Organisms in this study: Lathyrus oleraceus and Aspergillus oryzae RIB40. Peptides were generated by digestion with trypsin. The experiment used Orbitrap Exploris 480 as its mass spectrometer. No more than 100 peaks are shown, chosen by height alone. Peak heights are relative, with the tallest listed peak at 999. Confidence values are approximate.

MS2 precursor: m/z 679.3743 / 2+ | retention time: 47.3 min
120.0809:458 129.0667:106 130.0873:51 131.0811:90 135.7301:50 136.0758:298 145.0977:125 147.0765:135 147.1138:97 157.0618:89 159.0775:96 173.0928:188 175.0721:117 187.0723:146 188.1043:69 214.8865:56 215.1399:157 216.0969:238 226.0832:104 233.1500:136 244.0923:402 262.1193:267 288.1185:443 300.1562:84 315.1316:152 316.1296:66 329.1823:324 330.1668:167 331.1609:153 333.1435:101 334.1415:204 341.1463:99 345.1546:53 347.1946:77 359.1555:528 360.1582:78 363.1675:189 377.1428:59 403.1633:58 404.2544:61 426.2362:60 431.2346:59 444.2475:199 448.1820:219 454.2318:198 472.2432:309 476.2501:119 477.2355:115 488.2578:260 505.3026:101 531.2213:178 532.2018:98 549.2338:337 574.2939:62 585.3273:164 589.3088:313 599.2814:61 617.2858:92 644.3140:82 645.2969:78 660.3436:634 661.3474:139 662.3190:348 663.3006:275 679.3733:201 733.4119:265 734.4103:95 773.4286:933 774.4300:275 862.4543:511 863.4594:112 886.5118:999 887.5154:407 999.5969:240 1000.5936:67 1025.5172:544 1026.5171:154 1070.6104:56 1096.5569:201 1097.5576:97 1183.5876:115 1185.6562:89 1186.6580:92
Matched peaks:
145.10 → a(2)
173.09 → b(2)
288.12 → b(3)
300.16 → int(DAI)
331.16 → a(4)
341.15 → b(4)-H2O
359.16 → b(4)
360.16 → b(4) isotope
431.23 → y(4)
444.25 → a(5)
454.23 → b(5)-H2O
472.24 → b(5)
488.26 → y(5)
585.33 → b(6)
589.31 → y(6)
660.34 → y(7)
661.35 → y(7) isotope
679.37 → precursor 2+
773.43 → y(8)
774.43 → y(8) isotope
886.51 → y(9)
887.52 → y(9) isotope
999.60 → y(10)
1000.59 → y(10) isotope
1070.61 → y(11)
1185.66 → y(12)
1186.66 → y(12) isotope
Best candidate: TADAIIIATGANAR
Chance of being right: 99%
Chemical formula: C57H100N18O20
Monoisotopic mass: 1356.7361 Da
Precursor mass error: -1.5 ppm
Matched intensity: 45%
Bond coverage: 9 of 13
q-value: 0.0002
From protein: Thioredoxin reductase (AO090009000289, Q2UUJ7)
Species: Aspergillus oryzae
Neutral mass: 1356.734 Da
Residues the ladder does not order: T1-A2, A11-R14